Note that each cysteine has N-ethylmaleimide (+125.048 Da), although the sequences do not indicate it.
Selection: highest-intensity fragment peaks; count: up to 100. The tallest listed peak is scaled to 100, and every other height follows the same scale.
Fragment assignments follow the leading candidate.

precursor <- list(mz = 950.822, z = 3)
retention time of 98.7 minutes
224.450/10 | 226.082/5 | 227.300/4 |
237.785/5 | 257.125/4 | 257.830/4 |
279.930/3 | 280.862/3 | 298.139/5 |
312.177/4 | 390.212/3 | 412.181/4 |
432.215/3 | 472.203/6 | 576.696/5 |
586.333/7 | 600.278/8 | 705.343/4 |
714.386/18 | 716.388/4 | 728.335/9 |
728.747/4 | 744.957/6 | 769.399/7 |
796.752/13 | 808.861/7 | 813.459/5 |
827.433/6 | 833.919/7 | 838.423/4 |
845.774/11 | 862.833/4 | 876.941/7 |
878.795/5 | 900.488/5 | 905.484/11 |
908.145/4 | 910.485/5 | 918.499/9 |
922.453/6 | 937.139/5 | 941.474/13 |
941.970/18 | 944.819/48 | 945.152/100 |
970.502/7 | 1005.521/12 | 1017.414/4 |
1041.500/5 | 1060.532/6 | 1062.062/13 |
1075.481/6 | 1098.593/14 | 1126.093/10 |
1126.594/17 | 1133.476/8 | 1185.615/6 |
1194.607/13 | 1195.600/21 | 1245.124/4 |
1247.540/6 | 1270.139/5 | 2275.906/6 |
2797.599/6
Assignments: {"y6": 586.333, "y8 +GA": 714.386, "y9 +V": 813.459, "y10 +S": 900.488, "y12 +PT": 1098.593, "y13 +S": 1185.615, "y17++": 827.433, "y18++ +R": 905.484, "y20++ +AE": 1005.521, "y21++ +I": 1062.062, "y22++ +Q": 1126.093, "y23++ +H": 1194.607, "y24+++ +F": 845.774, "y25+++ +V": 878.795, "b5": 600.278, "b6 +Q": 728.335, "b9 +IAE": 1041.500, "b15++": 876.941, "b3-H2O": 298.139, "b19-NH3++": 1060.532, "parent-H2O+++": 944.819, "parent-NH3+++": 945.152, "y22++ iso1": 1126.594}
Assignment: ESVFHQIAERPNKESPTSVGAPAAATR, probability 90%
Modifications: none
Chemical formula: C122H196N38O41
Share of listed intensity explained: 57%
Backbone bonds with an ion: 14 of 26
Organism: Drosophila melanogaster
Observed mass: 2849.444 Da
Order not fixed by the main ion series: E1-S2, A8-E9, P11-E14, P16-T17, G20-A21, P22-R27

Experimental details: The analysed material came from Drosophila melanogaster. Conditions of this sample: strain: S2R+; material: cells; genotype: control knockdown (lacZ dsRNA). The enzyme used for digestion was trypsin. Instrument used: Q Exactive Plus. Fragmentation used: HCD.